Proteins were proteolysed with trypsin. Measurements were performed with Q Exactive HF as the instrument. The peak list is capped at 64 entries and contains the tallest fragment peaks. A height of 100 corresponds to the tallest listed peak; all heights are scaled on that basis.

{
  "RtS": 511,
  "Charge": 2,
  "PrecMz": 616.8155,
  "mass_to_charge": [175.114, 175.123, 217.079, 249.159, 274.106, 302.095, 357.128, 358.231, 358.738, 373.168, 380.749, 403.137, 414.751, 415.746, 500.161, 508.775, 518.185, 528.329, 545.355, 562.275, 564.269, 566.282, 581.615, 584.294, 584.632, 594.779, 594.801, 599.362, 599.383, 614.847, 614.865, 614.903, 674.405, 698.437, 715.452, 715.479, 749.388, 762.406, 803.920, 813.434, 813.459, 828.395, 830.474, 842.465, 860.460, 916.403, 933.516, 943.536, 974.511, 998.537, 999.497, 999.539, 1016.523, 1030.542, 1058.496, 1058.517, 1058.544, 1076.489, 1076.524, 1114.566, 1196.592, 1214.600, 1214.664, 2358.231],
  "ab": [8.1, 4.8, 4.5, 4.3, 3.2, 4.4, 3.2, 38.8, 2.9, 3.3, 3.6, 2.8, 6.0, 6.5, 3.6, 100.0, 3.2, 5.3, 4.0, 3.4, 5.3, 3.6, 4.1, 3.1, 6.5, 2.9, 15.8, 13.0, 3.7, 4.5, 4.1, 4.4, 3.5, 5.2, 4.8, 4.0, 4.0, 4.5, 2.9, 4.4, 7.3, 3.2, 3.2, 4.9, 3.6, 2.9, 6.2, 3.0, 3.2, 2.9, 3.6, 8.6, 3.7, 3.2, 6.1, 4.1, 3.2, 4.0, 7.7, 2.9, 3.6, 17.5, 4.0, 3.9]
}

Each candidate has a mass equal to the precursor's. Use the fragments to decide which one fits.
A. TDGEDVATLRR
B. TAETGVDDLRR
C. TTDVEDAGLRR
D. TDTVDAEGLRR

Candidate A, TDGEDVATLRR. Count the b and y ions that match: 10 for A, 2 for B, 3 for C and 4 for D.

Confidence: secure, 99%
Fragment annotation: 508.775 is y9 2+, 358.231 is y6 2+, 599.362 is y5-NH3, 999.539 is y9-NH3, 813.459 is y7-NH3, 415.746 is y7 2+, 528.329 is y4-NH3, 698.437 is y6-NH3, 715.452 is y6, 217.079 is b2, 302.095 is int. DGE, 1058.517 is b10, 545.355 is y4, 566.282 is y10 2+, 500.161 is b5-H2O, 274.106 is b3, 830.474 is y7, 1114.566 is y10-NH3, 998.537 is y9-H2O